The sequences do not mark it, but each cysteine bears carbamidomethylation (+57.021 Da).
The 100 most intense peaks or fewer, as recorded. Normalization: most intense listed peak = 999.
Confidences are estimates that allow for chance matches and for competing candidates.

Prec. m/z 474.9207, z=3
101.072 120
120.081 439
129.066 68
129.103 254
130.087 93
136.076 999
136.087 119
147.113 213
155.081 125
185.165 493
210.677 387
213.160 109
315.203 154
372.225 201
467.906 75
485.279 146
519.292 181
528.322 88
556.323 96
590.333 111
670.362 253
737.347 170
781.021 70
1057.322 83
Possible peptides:
#1 RATVGANYAFGPAK (99%)
Modifications: none
Intensity explained: 70%
Protein match: Porin (H16_A3402, Q0K6A1)
Protein positions: 249-262
Neutral mass: 1421.740 Da
Stretches of unproven order: R1-G5, P12-A13
Assigned peaks:
  101.072 int(GA-28)
  120.081 imm. F
  129.066 int(GA)
  129.103 y1-18
  130.087 y1-17
  136.076 imm. Y
  147.113 y1
  155.081 int(GP)
  315.203 y3
  372.225 y4
  485.279 b5
  519.292 y5
  528.322 a6
  556.323 b6
  590.333 y6
  670.362 b7

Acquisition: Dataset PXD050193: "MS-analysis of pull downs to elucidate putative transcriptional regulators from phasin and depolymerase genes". The sample analysed here came from Cupriavidus necator H16. The protease here was trypsin. MS instrument: Q Exactive HF. Multiply charged fragments may be listed at their singly charged m/z, since the data were charge-deconvoluted.